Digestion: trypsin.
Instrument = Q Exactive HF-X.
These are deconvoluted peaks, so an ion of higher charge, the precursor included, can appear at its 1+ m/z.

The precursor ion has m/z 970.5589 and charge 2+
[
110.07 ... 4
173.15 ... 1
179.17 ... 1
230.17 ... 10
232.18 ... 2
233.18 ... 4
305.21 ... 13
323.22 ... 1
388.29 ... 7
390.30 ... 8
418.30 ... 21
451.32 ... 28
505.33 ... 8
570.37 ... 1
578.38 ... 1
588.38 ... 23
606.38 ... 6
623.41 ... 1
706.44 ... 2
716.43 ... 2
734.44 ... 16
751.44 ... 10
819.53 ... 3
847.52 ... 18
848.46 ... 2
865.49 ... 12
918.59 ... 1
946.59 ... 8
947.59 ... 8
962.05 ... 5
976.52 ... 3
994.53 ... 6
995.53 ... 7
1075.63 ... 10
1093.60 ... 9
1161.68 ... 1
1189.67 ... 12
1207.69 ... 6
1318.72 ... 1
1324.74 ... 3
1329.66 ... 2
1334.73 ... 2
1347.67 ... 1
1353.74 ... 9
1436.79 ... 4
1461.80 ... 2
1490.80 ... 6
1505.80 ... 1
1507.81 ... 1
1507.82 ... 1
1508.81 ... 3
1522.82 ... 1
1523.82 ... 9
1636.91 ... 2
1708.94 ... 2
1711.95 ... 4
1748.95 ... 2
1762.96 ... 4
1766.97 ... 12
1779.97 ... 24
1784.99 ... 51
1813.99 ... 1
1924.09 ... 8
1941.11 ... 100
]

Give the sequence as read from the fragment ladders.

Precursor record: m/z 970.5589 | charge 2+ | neutral mass 1939.103 Da.

The y-ion series, read from the C-terminus, with a start of 19.018 (water plus a proton):
y1 451.32: +432.30 = K(+304.21)
y2 588.38: +137.06 = H
y3 751.44: +163.06 = Y
y4 865.49: +114.05 = N
y5 994.53: +129.04 = E
y6 1093.60: +99.07 = V
y8 1334.73: +241.13 = a gap, perhaps L/I + Q
y10 1522.82: +188.09 = a gap, perhaps S + T
MH+ minus the last y ion: 417.29 = L/I with the terminal +304.21

b ions, from the N-terminus, starting at a proton (1.007):
b1 418.30: +417.29 = L/I with the terminal +304.21
b2 505.33: +87.03 = S
b3 606.38: +101.05 = T
b4 734.44: +128.06 = Q
b5 847.52: +113.08 = L/I
b6 946.59: +99.07 = V
b7 1075.63: +129.04 = E
b8 1189.67: +114.04 = N
From: last b ion; to: whole peptide (MH+ - H2O); difference: 732.43 = an unresolved gap

This spectrum was matched to (tmtpro)-LSTQLVENYHK(tmtpro), which has a computed mass of 1939.102 Da. Caveat: nothing in these steps tells L from I.

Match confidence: almost certain, 99%
Peak labels: 451.32 is y1, 588.38 is y2, 751.44 is y3, 865.49 is y4, 994.53 is y5, 1093.60 is y6, 1334.73 is y8, 1522.82 is y10, 418.30 is b1, 505.33 is b2, 606.38 is b3, 734.44 is b4, 847.52 is b5, 946.59 is b6, 1075.63 is b7, 1189.67 is b8, 570.37 is y2-H2O, 848.46 is y4-NH3, 976.52 is y5-H2O, 1505.80 is y10-NH3, 716.43 is b4-H2O, 390.30 is a1, 578.38 is a3, 706.44 is a4, 819.53 is a5, 918.59 is a6, 1161.68 is a8, 110.07 is immonium H, 305.21 is whole tag, 947.59 is b6 M+1